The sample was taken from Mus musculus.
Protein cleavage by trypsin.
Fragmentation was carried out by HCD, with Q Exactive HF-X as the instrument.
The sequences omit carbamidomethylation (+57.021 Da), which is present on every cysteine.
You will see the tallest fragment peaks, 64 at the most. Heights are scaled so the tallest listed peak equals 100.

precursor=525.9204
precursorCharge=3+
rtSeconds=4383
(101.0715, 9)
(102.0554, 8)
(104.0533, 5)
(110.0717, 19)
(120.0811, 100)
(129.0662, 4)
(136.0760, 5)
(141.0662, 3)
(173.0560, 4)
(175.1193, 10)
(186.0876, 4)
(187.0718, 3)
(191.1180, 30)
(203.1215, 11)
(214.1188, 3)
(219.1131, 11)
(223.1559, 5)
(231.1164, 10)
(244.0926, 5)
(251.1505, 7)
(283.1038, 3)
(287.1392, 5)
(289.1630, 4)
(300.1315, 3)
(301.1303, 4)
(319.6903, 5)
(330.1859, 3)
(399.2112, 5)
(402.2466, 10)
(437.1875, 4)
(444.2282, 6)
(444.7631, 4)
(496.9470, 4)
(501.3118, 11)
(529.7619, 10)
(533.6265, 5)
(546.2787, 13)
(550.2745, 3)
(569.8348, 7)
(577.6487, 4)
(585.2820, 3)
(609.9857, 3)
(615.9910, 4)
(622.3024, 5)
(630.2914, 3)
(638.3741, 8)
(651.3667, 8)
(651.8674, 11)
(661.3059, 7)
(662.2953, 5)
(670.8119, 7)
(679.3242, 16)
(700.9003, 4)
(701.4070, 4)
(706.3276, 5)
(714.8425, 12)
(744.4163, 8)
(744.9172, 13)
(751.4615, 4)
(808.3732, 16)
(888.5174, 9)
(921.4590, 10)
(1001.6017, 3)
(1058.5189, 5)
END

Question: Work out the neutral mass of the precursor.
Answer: The calculation (m/z − 1.00728) × 3 returns 1574.739 Da.

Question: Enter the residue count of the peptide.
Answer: Residue count: 13.

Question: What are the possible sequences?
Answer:
1) FANGQHLFDFSHR, probability 99%

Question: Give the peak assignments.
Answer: 101.0715 (Imm-Q), 110.0717 (Imm-H), 120.0811 (Imm-F), 175.1193 (y1), 186.0876 (internal AN), 191.1180 (a2), 219.1131 (b2), 223.1559 (internal HL-CO), 251.1505 (internal HL), 300.1315 (internal NGQ), 399.2112 (y3), 437.1875 (internal NGQH), 529.7619 (y8++), 546.2787 (y4), 585.2820 (y9-NH3++), 622.3024 (y10++), 661.3059 (y5), 670.8119 (y11-NH3++), 679.3242 (y11++), 706.3276 (y12-NH3++), 714.8425 (y12++), 808.3732 (y6), 921.4590 (y7), 1058.5189 (y8)

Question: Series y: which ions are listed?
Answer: y1, y3, y4, y5, y6, y7, y8, y10, y11 and y12.

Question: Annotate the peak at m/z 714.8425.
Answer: The peak at m/z 714.8425 is the ion y12++, which here means the last 12 residues (ANGQHLFDFSHR), charge 2+.

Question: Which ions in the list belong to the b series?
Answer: b2.